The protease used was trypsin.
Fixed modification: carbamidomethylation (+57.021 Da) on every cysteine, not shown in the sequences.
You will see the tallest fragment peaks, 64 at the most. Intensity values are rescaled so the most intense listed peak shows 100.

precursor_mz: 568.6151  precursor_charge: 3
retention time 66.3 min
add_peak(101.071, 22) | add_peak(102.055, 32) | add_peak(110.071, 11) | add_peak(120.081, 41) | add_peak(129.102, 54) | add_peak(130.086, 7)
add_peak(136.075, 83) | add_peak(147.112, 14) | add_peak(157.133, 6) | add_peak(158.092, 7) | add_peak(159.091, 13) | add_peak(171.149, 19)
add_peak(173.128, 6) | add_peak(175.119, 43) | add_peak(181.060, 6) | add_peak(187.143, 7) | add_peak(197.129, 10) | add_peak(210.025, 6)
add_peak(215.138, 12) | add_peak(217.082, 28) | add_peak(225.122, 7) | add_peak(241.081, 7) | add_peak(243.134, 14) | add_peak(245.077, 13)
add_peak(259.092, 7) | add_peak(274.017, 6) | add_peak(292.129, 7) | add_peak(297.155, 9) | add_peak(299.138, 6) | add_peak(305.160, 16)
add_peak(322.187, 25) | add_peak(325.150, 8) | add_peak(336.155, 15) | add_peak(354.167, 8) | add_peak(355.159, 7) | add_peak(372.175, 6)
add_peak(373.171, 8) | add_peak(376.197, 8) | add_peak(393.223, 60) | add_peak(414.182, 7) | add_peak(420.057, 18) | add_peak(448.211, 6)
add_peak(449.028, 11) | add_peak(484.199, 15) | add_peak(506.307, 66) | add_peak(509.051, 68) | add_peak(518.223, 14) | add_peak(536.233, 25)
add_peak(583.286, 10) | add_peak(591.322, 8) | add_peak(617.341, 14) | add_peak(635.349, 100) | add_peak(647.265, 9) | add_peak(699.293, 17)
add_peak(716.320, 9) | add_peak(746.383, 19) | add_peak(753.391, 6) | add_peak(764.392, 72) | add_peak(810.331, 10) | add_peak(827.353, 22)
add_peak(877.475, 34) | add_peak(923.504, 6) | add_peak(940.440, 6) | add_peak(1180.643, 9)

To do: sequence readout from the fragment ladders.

With m/z 568.6151 and charge 3+, the precursor has a neutral mass of 1702.823 Da.

From a start of water plus a proton (19.018), the y ions read from the C-terminal end:
y1 175.119: +156.101 = R
y2 322.187: +147.068 = F
y3 393.223: +71.036 = A
y4 506.307: +113.084 = L/I
y5 635.349: +129.042 = E
y6 764.392: +129.043 = E
y7 877.475: +113.083 = L/I
Subtracting the last y ion from MH+: 826.36 = an unread stretch

Reading the b ions from the N-terminus, with a proton (1.007) as the start:
b2 245.077: +244.070 = a mass that would fit D + E, or M(+15.99) + P
b3 373.171: +128.094 = K
b4 536.233: +163.062 = Y
b5 699.293: +163.060 = Y
b6 827.353: +128.060 = Q
b7 940.440: +113.087 = L/I

That gives (244.070 Da)KYYQLEELAFR; these steps do not settle the rest. L is written for L/I.

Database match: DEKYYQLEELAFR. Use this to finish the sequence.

244.070 = DE (calculated 244.070)
Its calculated mass is 1702.820 Da, and the precursor gives 1702.823.

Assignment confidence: 0.99
Ions assigned: Q immonium = 101.071, E immonium = 102.055, F immonium = 120.081, Y immonium = 136.075, y1-NH3 = 158.092, y1 = 175.119, internal LE-CO = 215.138, a2 = 217.082, internal LE-H2O = 225.122, internal EE-H2O = 241.081, internal LE = 243.134, b2 = 245.077, internal EE = 259.092, internal YQ = 292.129, y2-NH3 = 305.160, y2 = 322.187, internal LEE-H2O = 354.167, b3-H2O = 355.159, internal LEE = 372.175, b3 = 373.171, y3-NH3 = 376.197, y3 = 393.223, b6 2+ = 414.182, y4 = 506.307, b4-H2O = 518.223, b4 = 536.233, internal KYYQ = 583.286, y5-H2O = 617.341, y5 = 635.349, b5 = 699.293, y6-H2O = 746.383, y6 = 764.392, b6-NH3 = 810.331, b6 = 827.353, y7 = 877.475, b7 = 940.440